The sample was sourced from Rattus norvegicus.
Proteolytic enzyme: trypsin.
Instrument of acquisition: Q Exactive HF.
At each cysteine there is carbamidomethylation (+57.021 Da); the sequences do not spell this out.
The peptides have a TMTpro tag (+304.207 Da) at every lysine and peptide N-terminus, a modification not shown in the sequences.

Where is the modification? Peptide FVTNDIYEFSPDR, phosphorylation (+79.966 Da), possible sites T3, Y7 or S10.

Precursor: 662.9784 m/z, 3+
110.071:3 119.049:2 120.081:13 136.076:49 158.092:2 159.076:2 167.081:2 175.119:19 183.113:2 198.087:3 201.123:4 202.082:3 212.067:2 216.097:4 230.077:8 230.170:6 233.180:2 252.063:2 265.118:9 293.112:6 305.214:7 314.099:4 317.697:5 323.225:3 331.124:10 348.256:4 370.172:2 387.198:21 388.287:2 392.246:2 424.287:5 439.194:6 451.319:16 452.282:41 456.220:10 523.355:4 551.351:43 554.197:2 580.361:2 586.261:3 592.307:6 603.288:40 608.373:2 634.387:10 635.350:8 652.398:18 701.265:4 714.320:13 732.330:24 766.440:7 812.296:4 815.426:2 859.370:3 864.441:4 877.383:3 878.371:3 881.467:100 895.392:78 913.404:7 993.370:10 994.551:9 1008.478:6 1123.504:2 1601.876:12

Answer: S10 (FVTNDIYEFS[Phospho]PDR). Putting the modification on S10 matches y4 at 554.197 and y5 at 701.265; putting it on Y7 does not. Supporting ion data: b3 at 652.398, b5 at 881.467 and y7 at 993.370. Fit: S10, not T3.

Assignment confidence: 0.99
Peak assignments:
imm F: 120.081
imm Y: 136.076
y1-NH3: 158.092
y1: 175.119
int(VT-H2O): 183.113
int(TN-H2O): 198.087
int(VT): 201.123
int(ND-CO): 202.082
int(TN): 216.097
int(ND): 230.077
int(YE-CO): 265.118
int(YE): 293.112
whole tag: 305.214
int(TND): 331.124
y3-NH3: 370.172
y3: 387.198
a1: 424.287
b1: 452.282
y4-H3PO4: 456.220
a2: 523.355
b2: 551.351
y4: 554.197
y5-H3PO4: 603.288
b3-H2O: 634.387
b3: 652.398
y5: 701.265
y6-H3PO4: 732.330
b4: 766.440
y6-H2O: 812.296
b5-NH3: 864.441
b5: 881.467
y7-H3PO4: 895.392
y7: 993.370
b6: 994.551
y8-H3PO4: 1008.478
y9-H3PO4: 1123.504